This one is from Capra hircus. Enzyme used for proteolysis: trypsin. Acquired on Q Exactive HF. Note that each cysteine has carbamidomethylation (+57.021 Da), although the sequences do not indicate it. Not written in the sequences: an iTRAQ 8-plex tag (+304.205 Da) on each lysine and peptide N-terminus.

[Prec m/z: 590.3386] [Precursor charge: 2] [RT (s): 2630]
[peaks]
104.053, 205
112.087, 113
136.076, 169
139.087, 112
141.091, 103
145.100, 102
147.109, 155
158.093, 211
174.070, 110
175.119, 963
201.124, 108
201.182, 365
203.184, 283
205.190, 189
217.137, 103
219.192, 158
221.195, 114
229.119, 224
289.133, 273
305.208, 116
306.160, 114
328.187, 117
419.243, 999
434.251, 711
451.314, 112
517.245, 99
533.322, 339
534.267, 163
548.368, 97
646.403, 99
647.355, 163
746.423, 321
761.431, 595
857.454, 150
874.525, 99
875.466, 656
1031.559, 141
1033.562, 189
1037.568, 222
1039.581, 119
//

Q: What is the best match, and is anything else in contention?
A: EVIDLMR
Reliability: 0.99
Could also be: -

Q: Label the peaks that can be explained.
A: {"imm M": 104.053, "imm R-NH3": 112.087, "y1-NH3": 158.093, "y1": 175.119, "int(ID-CO)": 201.124, "int(ID)": 229.119, "y2-NH3": 289.133, "y2": 306.160, "int(VID)": 328.187, "y3": 419.243, "b1": 434.251, "y4-NH3": 517.245, "b2": 533.322, "y4": 534.267, "b3": 646.403, "y5": 647.355, "y6": 746.423, "b4": 761.431, "b5": 874.525}